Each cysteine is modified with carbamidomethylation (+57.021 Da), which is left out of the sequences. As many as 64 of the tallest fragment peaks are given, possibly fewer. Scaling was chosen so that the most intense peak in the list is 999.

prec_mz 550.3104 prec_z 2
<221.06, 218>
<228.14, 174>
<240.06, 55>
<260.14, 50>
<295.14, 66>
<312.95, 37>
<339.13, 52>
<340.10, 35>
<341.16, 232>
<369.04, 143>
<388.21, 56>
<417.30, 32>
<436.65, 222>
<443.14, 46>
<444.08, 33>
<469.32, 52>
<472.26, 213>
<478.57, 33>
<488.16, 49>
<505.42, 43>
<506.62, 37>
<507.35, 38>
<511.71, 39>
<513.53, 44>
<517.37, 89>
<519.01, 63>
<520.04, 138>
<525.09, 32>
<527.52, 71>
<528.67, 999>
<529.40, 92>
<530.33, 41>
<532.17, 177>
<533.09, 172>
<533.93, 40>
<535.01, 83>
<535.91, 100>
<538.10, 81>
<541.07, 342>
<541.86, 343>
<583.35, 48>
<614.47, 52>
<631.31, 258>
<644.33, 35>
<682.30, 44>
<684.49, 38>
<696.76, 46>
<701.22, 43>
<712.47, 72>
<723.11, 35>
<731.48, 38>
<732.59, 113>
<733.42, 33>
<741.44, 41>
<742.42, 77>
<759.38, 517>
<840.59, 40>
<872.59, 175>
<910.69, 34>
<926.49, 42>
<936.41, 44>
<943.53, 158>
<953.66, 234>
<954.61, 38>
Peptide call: [+43.0058]-LALQNEQLK (high, 90%)
Modified residues: carbamylation on the N-terminus | Molecular formula: C47H82N14O16 | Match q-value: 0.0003 | Source protein: Uncharacterized protein YqaP (yqaP, P45913) | Residues: 203-211 | Order not shown by the fragments: none
Fragment annotation:
228.14,b2
260.14,y2
341.16,b3
388.21,y3
436.65,y7++
469.32,b4
472.26,y8++
517.37,y4
541.07,precursor-H2O++
583.35,b5
631.31,y5
712.47,b6
741.44,y6-H2O
742.42,y6-NH3
759.38,y6
840.59,b7
872.59,y7
926.49,y8-NH3
936.41,b8-NH3
943.53,y8
953.66,b8
954.61,b8 13C

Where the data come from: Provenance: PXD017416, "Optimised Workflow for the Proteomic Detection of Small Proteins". Sample from Bacillus subtilis subsp. subtilis str. 168. The peptides result from digestion with trypsin. Fragmentation method: CID. Fragment m/z values are accurate only to about 0.5.